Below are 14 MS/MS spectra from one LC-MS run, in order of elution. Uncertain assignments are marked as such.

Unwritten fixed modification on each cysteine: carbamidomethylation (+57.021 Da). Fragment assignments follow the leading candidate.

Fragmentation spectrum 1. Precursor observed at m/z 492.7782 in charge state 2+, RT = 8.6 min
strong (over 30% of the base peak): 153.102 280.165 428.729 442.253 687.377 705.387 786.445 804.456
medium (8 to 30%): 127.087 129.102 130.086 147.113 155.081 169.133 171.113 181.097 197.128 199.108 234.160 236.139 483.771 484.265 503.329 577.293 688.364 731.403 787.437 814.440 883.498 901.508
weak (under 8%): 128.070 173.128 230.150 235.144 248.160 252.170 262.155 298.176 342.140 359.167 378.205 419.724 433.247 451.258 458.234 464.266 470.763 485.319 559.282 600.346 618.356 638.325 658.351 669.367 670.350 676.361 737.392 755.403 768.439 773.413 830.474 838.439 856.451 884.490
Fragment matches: 687.377 y6, 280.165 b3-H2O, 786.445 y7, 442.253 y8^2, 169.133 PV-CO internal, 483.771 precursor-H2O^2, 171.113 a2, 181.097 b2-H2O, 129.102 y1-H2O, 199.108 b2, 503.329 y4, 484.265 precursor-NH3^2, 883.498 y8, 197.128 PV internal, 147.113 y1, 130.086 y1-NH3, 419.724 b8^2, 248.160 y2, 670.350 y6-NH3, 600.346 y5, 838.439 b8, 737.392 b7, 230.150 y2-H2O, 252.170 y4^2, 485.319 y4-H2O, 669.367 y6-H2O, 638.325 b6, 433.247 y8-H2O^2, 768.439 y7-H2O, 298.176 b3
Peptide: TPVSD[Dehydrated]RVTK, probability 65%; TPVS[Dehydrated]DRVTK, probability 25%
Too few site-determining ions to place the modification firmly.
Taxon: Homo sapiens

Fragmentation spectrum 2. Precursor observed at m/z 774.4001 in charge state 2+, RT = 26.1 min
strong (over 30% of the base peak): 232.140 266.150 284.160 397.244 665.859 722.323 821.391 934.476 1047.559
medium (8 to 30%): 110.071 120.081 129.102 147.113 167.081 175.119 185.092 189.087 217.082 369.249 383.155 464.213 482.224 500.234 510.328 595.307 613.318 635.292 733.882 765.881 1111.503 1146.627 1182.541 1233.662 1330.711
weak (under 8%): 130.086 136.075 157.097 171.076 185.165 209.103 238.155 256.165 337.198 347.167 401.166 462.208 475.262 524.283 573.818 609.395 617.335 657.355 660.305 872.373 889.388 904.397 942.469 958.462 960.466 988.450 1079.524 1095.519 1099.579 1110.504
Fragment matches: 934.476 y8, 1047.559 y9, 821.391 y7, 665.859 y12^2, 722.323 y6, 232.140 y2, 266.150 PSV-H2O internal, 284.160 PSV internal, 397.244 PSVI internal, 185.092 PS internal, 1330.711 y12, 482.224 b5-H2O, 189.087 a2, 217.082 b2, 1233.662 y11, 167.081 PS-H2O internal, 1146.627 y10, 510.328 PSVII internal, 635.292 y5, 175.119 y1, 383.155 b4-H2O, 595.307 b6-H2O, 500.234 b5, 613.318 b6, 617.335 y11^2, 573.818 y10^2, 157.097 PS-CO internal, 524.283 y9^2, 347.167 y3, 401.166 b4, 609.395 PSVIIV internal, 475.262 y4
Peptide: SEPSVIIVSCKDGR picked at isotope +1, probability 99%
Molecular formula: C64H111N19O23S | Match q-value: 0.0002 | Taxon: Homo sapiens

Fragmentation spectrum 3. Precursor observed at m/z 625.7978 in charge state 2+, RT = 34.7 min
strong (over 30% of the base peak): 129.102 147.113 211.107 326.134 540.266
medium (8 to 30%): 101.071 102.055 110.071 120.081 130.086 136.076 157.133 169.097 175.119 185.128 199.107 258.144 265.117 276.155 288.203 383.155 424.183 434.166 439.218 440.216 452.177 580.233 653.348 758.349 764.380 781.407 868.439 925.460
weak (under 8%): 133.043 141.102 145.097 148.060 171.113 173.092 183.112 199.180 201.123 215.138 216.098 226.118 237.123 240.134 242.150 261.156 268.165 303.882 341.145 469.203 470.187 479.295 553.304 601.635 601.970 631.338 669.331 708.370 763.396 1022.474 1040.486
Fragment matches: 211.107 b2, 540.266 y4, 129.102 y1-H2O, 326.134 b3, 147.113 y1, 653.348 y5, 383.155 b4, 925.460 y8, 439.218 y3, 136.076 imm Y, 258.144 y2-H2O, 276.155 y2, 764.380 y6-NH3, 130.086 y1-NH3, 452.177 b5-H2O, 781.407 y6, 868.439 y7, 102.055 imm E, 101.071 imm Q, 265.117 TY internal, 580.233 b6-H2O, 470.187 b5, 1040.486 y9, 216.098 SQ internal, 237.123 TY-CO internal, 242.150 QI internal, 215.138 IT internal, 183.112 a2, 1022.474 y9-H2O, 763.396 y6-H2O
Peptide: LN[Ammonia-loss]DGSQITYEK, probability 75%

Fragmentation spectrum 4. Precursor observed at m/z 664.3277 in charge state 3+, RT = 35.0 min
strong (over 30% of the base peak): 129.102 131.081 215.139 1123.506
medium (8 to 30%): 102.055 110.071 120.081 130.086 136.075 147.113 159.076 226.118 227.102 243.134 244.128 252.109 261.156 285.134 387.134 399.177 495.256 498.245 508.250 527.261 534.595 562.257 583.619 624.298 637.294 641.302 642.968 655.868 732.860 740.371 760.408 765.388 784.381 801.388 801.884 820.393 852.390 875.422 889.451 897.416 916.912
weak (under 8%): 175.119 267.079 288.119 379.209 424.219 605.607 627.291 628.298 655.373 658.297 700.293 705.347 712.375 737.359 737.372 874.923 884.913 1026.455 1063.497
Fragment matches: 129.102 y1-H2O, 1123.506 y9, 131.081 y2^2, 215.139 a2, 243.134 b2, 740.371 b6, 136.075 imm Y, 110.071 imm H, 147.113 y1, 641.302 b5, 261.156 y2, 285.134 FH internal, 562.257 y9^2, 897.416 y7, 534.595 y13^3, 130.086 y1-NH3, 801.884 y13^2 iso1, 120.081 imm F, 102.055 imm E, 801.388 y13^2, 495.256 y4, 624.298 y5, 732.860 y12^2, 583.619 y14^3, 875.422 y14^2 iso1, 784.381 b13^2, 244.128 y2-NH3, 227.102 PE internal, 387.134 PEC internal, 252.109 HN internal, 399.177 FHN internal, 498.245 FHNV internal, 527.261 b4, 424.219 y3, 874.923 y14^2, 700.293 PECLEA internal, 1026.455 y8, 712.375 a6
Peptide: LQ[Deamidated]FHNVKPECLEAYNK, probability 95%
Molecular formula: C89H135N23O27S | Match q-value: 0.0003 | Taxon: Homo sapiens

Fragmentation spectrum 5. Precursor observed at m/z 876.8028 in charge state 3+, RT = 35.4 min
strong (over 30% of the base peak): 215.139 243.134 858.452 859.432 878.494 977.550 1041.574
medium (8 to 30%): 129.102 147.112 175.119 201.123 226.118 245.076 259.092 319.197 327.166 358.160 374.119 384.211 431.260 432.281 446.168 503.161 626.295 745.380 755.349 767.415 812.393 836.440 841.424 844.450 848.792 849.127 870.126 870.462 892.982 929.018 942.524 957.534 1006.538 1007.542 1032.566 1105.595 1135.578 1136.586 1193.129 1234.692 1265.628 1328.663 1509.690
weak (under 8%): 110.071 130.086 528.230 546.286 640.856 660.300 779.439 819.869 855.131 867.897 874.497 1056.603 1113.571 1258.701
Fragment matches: 878.494 y17^2, 1041.574 y20^2, 977.550 y9, 243.134 b2, 215.139 a2, 767.415 y7, 870.462 precursor-H2O^3, 175.119 y1, 929.018 y18^2, 327.166 PQT internal, 1234.692 y12, 1032.566 y20-H2O^2, 384.211 y7^2, 1193.129 y23^2, 110.071 imm H, 528.230 b5-H2O
Peptide: ELSSEPQTPPAQKGTVPLPTISGHR picked at isotope +1, probability 90%
Molecular formula: C114H187N33O38 | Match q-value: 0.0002 | Taxon: Homo sapiens

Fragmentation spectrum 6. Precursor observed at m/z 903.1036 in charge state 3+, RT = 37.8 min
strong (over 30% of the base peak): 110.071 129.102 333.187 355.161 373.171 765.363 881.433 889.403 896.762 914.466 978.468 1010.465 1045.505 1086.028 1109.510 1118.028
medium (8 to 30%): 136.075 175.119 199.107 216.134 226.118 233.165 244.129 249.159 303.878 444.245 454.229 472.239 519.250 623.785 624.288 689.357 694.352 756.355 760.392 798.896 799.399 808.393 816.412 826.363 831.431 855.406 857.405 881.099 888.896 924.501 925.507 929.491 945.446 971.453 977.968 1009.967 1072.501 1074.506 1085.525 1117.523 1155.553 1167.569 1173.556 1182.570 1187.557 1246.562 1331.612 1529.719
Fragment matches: 881.433 precursor-CH4SO^3 iso1, 333.187 y3, 1118.028 y21^2 iso1, 978.468 y10, 1086.028 y21-CH4SO^2 iso1, 896.762 precursor-NH3^3, 110.071 imm H, 1010.465 y19^2 iso1, 355.161 b4-H2O, 889.403 y17^2 iso1, 373.171 b4, 1109.510 y11, 1045.505 y11-CH4SO, 914.466 y10-CH4SO, 624.288 y12^2 iso1, 1117.523 y21^2, 623.785 y12^2, 1009.967 y19^2, 831.431 y9, 175.119 y1, 760.392 y8, 799.399 b15^2 iso1, 472.239 b5, 1246.562 y12, 816.412 b8, 519.250 y5, 855.406 b16-H2O^2, 1085.525 y21-CH4SO^2, 689.357 y7, 1182.570 y12-CH4SO, 945.446 y18^2, 888.896 y17^2, 881.099 precursor-CH4SO^3, 226.118 b3-H2O, 454.229 b5-H2O, 977.968 y19-CH4SO^2, 244.129 b3, 444.245 a5, 929.491 b9, 216.134 a3, 798.896 b15^2
Peptide: AATEVSKELSESQVHMM[Oxidation]AAAVADGTR picked at isotope +2, probability 98%
Molecular formula: C110H185N33O42S2 | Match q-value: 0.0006 | Taxon: Homo sapiens

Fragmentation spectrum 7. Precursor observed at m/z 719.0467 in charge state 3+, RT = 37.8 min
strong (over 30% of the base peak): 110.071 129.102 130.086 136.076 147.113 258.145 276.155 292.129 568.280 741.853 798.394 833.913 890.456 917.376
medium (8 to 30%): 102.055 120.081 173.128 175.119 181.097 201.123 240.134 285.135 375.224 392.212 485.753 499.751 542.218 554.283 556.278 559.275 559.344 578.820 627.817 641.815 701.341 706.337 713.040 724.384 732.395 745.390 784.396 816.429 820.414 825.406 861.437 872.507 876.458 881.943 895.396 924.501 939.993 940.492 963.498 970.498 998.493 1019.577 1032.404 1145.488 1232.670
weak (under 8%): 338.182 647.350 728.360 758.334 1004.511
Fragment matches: 833.913 b13^2, 129.102 y1-H2O, 147.113 y1, 890.456 b14^2, 258.145 y2-H2O, 110.071 imm H, 568.280 b8^2, 741.853 b11^2, 798.394 b12^2, 130.086 y1-NH3, 276.155 y2, 1019.577 y9, 998.493 b7, 120.081 imm F, 940.492 b15^2 iso1, 578.820 y10^2, 641.815 b9^2, 375.224 y3, 939.993 b15^2, 102.055 imm E, 872.507 y8, 706.337 b10^2, 861.437 b6, 713.040 precursor-NH3^3, 499.751 b7^2, 559.275 b8-H2O^2, 732.395 b5, 825.406 b13-NH3^2, 285.135 HF internal, 970.498 a7, 881.943 b14-NH3^2, 559.344 y5, 647.350 y11^2, 1004.511 b16^2
Peptide: NRFWKEHHFEAIALVEK picked at isotope +1, probability 99%
Molecular formula: C101H148N28O25 | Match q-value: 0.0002 | Taxon: Homo sapiens

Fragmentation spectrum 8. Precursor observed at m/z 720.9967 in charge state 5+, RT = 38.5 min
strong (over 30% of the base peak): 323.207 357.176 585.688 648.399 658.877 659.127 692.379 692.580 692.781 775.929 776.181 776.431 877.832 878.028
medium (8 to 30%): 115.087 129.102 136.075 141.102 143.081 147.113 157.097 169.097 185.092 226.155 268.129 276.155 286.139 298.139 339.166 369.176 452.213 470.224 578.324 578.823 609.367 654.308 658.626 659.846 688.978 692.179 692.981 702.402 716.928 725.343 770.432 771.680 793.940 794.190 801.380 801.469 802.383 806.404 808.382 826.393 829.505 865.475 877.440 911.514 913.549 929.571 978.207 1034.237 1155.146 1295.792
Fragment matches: 877.832 y25^3, 692.580 y34^5 iso2, 692.379 y34^5 iso1, 878.028 y16^2, 323.207 PPK internal, 692.781 y34^5 iso3, 648.399 y12^2, 585.688 y16^3, 357.176 APST internal, 115.087 a2, 1295.792 y12, 692.179 y34^5, 268.129 PST-H2O internal, 129.102 y1-H2O, 609.367 y17^3, 801.469 y7, 298.139 PAE internal, 770.432 y22^3, 829.505 y15^2, 470.224 PAEAT internal, 143.081 b2, 1034.237 y30^3, 369.176 APAE internal, 1155.146 y22^2, 911.514 y26^3, 147.113 y1, 286.139 PST internal, 702.402 y6, 716.928 y13^2, 978.207 y28^3, 913.549 y17^2, 276.155 y2, 929.571 y8
Peptide: AAPSTAPAEATPPKPGEAEAPPKHPGVLKVEAILEK picked at isotope +2, probability 90%
Molecular formula: C162H264N42O50 | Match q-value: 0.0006 | Taxon: Homo sapiens

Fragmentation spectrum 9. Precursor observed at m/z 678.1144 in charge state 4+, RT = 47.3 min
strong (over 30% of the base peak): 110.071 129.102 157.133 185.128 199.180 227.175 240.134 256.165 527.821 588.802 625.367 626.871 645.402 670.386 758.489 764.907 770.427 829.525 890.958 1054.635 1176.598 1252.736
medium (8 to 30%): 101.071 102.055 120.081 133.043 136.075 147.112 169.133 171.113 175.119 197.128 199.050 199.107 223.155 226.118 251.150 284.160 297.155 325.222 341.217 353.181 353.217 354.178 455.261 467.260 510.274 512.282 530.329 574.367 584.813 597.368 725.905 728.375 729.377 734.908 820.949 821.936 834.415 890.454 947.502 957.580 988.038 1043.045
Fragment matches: 527.821 y10^2, 1054.635 y10, 670.386 y13^2, 185.128 b2, 626.871 y12^2, 157.133 a2, 625.367 b7, 256.165 b3, 829.525 y8, 645.402 y6, 758.489 y7, 129.102 y1-H2O, 1252.736 y12, 770.427 y15^2, 734.908 y14^2, 169.133 PV-CO internal, 284.160 PVS internal, 574.367 y5, 512.282 b6, 820.949 y16^2, 226.118 PQ internal, 102.055 imm E, 197.128 PV internal, 171.113 GL internal, 133.043 imm C(cam), 725.905 y14-H2O^2, 199.107 PT internal, 297.155 PQA internal, 147.112 y1, 597.368 a7, 455.261 b5, 101.071 imm Q, 957.580 y9
Peptide: ALAAQGLPVSCTAESPTPQALATGIRK picked at isotope +1, probability 99%
Molecular formula: C116H198N34O38S | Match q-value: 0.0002 | Taxon: Homo sapiens

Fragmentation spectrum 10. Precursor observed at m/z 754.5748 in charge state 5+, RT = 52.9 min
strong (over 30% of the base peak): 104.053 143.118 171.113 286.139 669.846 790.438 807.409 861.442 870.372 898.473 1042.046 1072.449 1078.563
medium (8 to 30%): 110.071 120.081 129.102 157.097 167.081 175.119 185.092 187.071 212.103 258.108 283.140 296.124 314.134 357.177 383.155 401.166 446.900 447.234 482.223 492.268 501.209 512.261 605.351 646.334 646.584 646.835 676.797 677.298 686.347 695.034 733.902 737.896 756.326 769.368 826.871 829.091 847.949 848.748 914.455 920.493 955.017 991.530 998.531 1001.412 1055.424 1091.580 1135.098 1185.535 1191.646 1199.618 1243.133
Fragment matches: 669.846 y13^2, 870.372 b7, 861.442 y25^3, 1072.449 b9, 1042.046 y20^2, 104.053 imm M, 790.438 y15^2, 898.473 y17^2, 1001.412 b8, 998.531 y19^2, 1185.535 b10, 1135.098 y22^2, 501.209 b8^2, 185.092 PS internal, 296.124 PSE-H2O internal, 401.166 PSES internal, 756.326 b6, 110.071 imm H, 847.949 y16^2, 829.091 y24^3, 175.119 y1, 314.134 PSE internal, 1243.133 y24^2, 955.017 y18^2, 120.081 imm F, 1055.424 b9-NH3, 447.234 y13^3 iso1, 1199.618 y23^2, 167.081 PS-H2O internal, 512.261 b4, 157.097 PS-CO internal, 695.034 y20^3, 446.900 y13^3, 1091.580 y21^2, 677.298 b12-NH3^2 iso1, 676.797 b12-NH3^2
Peptide: HNLFEDNMALPSESVSSLTDLKPPTGSNQASPARR picked at isotope +2, probability 99%
Molecular formula: C159H256N48O56S | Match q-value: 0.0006 | Taxon: Homo sapiens

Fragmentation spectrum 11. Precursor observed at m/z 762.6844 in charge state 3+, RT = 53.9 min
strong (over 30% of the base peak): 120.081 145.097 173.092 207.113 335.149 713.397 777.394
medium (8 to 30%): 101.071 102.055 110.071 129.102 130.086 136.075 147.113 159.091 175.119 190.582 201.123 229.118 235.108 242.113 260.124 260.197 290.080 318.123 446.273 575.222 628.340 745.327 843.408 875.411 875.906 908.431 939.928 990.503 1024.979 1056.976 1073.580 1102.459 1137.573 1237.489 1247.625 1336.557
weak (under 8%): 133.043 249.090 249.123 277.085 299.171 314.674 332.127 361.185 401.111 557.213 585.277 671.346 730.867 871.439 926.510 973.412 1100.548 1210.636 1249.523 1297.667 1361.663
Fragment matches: 145.097 a2, 173.092 b2, 777.394 y6, 207.113 SF-CO internal, 120.081 imm F, 713.397 y6-CH4SO, 201.123 EV-CO internal, 129.102 y1-H2O, 235.108 SF internal, 159.091 imm W, 147.113 y1, 242.113 b3-H2O, 110.071 imm H, 260.124 b3, 1056.976 y17^2, 875.906 y14^2 iso1, 939.928 y15^2, 1024.979 y17-CH4SO^2, 260.197 y2, 1137.573 y9, 875.411 y14^2, 130.086 y1-NH3, 229.118 EV internal, 290.080 EC internal, 990.503 y8, 102.055 imm E, 1073.580 y9-CH4SO, 446.273 y3, 843.408 y14-CH4SO^2, 926.510 y8-CH4SO, 361.185 FNV internal, 1297.667 y11-CH4SO, 332.127 PSM[Oxidation] internal, 730.867 y12^2, 1210.636 y10-CH4SO, 1361.663 y11, 133.043 imm C(cam)
Peptide: TASFECEVSHFNVPSM[Oxidation]WLK picked at isotope +1, probability 90%
Molecular formula: C102H149N25O31S2 | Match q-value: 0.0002 | Taxon: Homo sapiens

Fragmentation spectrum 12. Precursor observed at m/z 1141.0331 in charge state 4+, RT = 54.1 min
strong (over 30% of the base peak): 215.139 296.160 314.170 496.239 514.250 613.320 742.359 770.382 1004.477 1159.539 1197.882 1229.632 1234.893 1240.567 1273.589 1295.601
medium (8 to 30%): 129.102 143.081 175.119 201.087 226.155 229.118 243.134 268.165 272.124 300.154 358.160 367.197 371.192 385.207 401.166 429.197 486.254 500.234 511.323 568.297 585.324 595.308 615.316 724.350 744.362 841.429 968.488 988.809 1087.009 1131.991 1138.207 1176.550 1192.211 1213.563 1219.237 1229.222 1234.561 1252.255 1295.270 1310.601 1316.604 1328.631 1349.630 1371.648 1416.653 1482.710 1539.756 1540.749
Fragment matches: 1159.539 y30^3, 1004.477 y9, 1229.632 y11, 770.382 y13^2, 1197.882 y31^3, 514.250 b5, 1273.589 y33^3, 496.239 b5-H2O, 742.359 b7, 1240.567 y32^3, 613.320 b6, 296.160 b3-H2O, 314.170 b3, 215.139 a2, 1316.604 y34^3, 243.134 b2, 615.316 y11^2, 272.124 AAE internal, 385.207 b4, 367.197 b4-H2O, 201.087 AE internal, 226.155 PK internal, 744.362 y7, 1349.630 y35^3, 841.429 b8, 229.118 EV internal, 1482.710 y25^2, 595.308 b6-H2O, 1540.749 y13 iso1, 1539.756 y13, 988.809 y25^3, 429.197 AEVE internal, 724.350 b7-H2O, 371.192 AAEV internal, 300.154 AEV internal, 143.081 AA internal, 358.160 EVE internal, 486.254 a5, 175.119 y1, 585.324 a6
Peptide: ELAAEVEVQDGPNEDGEM[Oxidation]FMRPGKLFDYFPKPYPNSEAAR picked at isotope +1, probability 30%; ELAAEVEVQDGPNEDGEMFM[Oxidation]RPGKLFDYFPKPYPNSEAAR picked at isotope +1, probability 30%; ELAAEVEVQDGPNEDGEMFMRP[Oxidation]GKLFDYFPKPYPNSEAAR picked at isotope +1, probability 25%
Too few site-determining ions to place the modification firmly.
Taxon: Homo sapiens

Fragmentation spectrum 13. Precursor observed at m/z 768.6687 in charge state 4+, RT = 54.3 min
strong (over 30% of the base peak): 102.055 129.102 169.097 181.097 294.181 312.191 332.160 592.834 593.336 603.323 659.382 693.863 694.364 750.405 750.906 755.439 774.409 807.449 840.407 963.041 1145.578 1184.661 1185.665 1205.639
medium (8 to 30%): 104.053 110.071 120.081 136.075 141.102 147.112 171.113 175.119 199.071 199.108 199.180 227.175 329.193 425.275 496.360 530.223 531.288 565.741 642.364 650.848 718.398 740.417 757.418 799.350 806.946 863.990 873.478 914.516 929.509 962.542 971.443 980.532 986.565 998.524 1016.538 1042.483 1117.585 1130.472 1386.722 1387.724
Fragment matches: 1205.639 b23^2, 1145.578 b11, 593.336 y10^2 iso1, 592.834 y10^2, 1185.665 y10 iso1, 1184.661 y10, 750.906 y13^2 iso1, 963.041 y17^2 iso1, 807.449 y14^2 iso1, 750.405 y13^2, 694.364 y12^2 iso1, 693.863 y12^2, 755.439 b7, 312.191 PTL internal, 294.181 PTL-H2O internal, 774.409 y6, 659.382 y5, 102.055 imm E, 806.946 y14^2, 873.478 y7, 175.119 y1, 425.275 PTLL internal, 1387.724 y12 iso1, 1117.585 a11, 998.524 b10-H2O, 1386.722 y12, 496.360 b4, 929.509 b9, 1016.538 b10, 962.542 y17^2, 986.565 y8, 531.288 y4
Peptide: LRLISGDSSSEPTLLLSDPTLVDKIQDR picked at isotope +3, probability 99%
Molecular formula: C132H226N36O47 | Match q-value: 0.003 | Taxon: Homo sapiens

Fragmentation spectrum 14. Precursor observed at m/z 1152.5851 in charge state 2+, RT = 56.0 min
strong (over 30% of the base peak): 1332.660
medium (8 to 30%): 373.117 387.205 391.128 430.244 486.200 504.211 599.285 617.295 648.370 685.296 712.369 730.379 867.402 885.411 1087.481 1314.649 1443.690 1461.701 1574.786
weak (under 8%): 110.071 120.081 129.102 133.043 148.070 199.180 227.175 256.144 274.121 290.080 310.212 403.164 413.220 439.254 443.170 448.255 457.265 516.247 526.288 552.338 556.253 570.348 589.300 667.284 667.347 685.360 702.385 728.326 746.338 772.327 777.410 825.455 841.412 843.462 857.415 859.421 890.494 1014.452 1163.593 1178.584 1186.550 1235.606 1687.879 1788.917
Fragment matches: 1332.660 y11, 1461.701 y12, 430.244 y3-H2O, 1574.786 y13, 617.295 b5, 685.296 PGCQLE internal, 730.379 b6, 712.369 b6-H2O, 373.117 CET-H2O internal, 1443.690 y12-H2O, 599.285 b5-H2O, 391.128 CET internal, 1314.649 y11-H2O, 648.370 y5, 504.211 LCET internal, 387.205 b3, 290.080 CE internal, 133.043 imm C(cam), 777.410 y6, 589.300 a5, 1687.879 y14, 443.170 PGCQ internal, 227.175 b2, 403.164 LCE internal, 702.385 a6, 1235.606 y10, 516.247 b4, 274.121 LC internal, 843.462 b7, 1788.917 y15, 556.253 PGCQL internal, 448.255 y3, 890.494 y7, 457.265 ETLL internal, 129.102 y1-H2O, 825.455 b7-H2O, 199.180 a2, 1178.584 y9
Peptide: LLCETLLEPGCQLESLW[Oxidation]VK, probability 75%

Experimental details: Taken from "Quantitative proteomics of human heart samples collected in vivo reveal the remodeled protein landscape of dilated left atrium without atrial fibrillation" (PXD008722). Source organism: Homo sapiens. The sample: material: right atrium biopsy; clinical group: mitral valve regurgitation; fraction: 4. enzyme=trypsin. Measured on Q Exactive (HCD).